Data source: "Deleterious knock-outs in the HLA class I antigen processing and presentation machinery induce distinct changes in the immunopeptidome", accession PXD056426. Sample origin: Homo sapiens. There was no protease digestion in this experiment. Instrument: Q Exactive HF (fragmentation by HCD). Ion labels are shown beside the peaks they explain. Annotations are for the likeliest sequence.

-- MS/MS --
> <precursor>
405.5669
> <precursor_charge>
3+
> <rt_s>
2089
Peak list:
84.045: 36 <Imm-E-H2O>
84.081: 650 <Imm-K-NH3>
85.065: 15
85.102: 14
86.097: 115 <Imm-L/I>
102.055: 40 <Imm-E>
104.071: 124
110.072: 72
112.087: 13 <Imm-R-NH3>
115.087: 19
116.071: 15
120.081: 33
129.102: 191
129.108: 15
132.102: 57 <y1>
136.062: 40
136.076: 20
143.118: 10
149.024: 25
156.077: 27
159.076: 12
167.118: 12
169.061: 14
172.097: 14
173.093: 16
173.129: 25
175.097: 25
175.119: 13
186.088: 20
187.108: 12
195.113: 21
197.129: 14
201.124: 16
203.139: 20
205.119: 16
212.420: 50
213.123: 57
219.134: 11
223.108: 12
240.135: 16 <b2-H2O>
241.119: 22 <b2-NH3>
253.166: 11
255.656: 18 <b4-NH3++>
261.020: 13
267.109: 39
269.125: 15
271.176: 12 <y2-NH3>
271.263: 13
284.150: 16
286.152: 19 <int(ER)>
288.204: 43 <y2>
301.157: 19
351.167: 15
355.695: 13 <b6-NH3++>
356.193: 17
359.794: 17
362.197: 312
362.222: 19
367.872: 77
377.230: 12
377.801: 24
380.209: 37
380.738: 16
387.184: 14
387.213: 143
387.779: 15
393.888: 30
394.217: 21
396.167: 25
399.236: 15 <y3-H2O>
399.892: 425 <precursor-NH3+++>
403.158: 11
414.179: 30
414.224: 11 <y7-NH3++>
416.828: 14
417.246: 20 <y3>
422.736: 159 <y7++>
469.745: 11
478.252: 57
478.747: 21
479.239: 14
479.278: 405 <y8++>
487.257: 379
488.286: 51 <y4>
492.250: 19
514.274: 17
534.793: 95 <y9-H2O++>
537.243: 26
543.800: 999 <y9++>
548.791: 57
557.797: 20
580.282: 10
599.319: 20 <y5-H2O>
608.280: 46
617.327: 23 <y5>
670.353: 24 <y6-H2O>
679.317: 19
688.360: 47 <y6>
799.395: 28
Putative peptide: KELRAEAERL
How sure: 99%
Elemental formula: C51H91N17O17
Mass error: +0.8 ppm
Matched intensity: 55%
Bonds covered: 9 of 9
Protein's organism: Homo sapiens
Residues whose order the peaks leave open: none